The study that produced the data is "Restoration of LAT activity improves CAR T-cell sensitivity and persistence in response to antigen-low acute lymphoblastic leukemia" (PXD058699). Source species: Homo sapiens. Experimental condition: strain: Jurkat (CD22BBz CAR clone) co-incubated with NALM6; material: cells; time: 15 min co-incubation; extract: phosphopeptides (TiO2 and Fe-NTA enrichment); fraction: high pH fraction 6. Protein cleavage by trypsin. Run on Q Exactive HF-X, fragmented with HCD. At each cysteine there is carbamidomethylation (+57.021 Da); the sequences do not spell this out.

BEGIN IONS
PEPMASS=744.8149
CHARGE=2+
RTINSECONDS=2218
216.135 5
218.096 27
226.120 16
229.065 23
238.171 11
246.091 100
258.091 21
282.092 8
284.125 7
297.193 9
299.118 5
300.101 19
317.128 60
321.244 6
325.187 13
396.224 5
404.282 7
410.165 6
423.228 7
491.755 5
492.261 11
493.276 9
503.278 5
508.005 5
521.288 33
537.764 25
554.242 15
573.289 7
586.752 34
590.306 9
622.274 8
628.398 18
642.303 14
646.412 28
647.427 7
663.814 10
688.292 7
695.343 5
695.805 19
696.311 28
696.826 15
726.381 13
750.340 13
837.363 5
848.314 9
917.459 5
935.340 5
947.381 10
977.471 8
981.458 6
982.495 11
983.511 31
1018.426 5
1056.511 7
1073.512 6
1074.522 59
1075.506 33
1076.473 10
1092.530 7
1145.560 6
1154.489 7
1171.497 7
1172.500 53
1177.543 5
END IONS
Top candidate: NMAPGAVCS[Phospho]PGESK[Label:2H(4)]
Estimated confidence: 0.99
Competing matches: none close
Mods: phosphorylation on S9 and a SILAC label on K14
Formula: C56H90[2H]4N17O24PS2
Calculated mass: 1487.6088 Da
Error: +4.3 ppm
Bonds covered: 8 of 13
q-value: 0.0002
Taxon: Homo sapiens
Observed mass: 1487.615 Da
Assigned peaks: {"218.10": "a2", "226.12": "internal APG", "229.07": "b2-NH3", "238.17": "y2", "246.09": "b2", "284.13": "internal PGE", "299.12": "b3-H2O", "300.10": "b3-NH3", "317.13": "b3", "325.19": "internal PGAV", "503.28": "y5-H2O", "521.29": "y5", "537.76": "y11-H3PO4++", "573.29": "y12-H3PO4++", "586.75": "y11++", "590.31": "y6-H3PO4", "622.27": "y12++", "688.29": "y6", "750.34": "y7-H3PO4", "848.31": "y7", "947.38": "y8", "977.47": "y10-H3PO4", "1018.43": "y9", "1074.52": "y11-H3PO4", "1145.56": "y12-H3PO4", "1154.49": "y11-H2O", "1172.50": "y11"}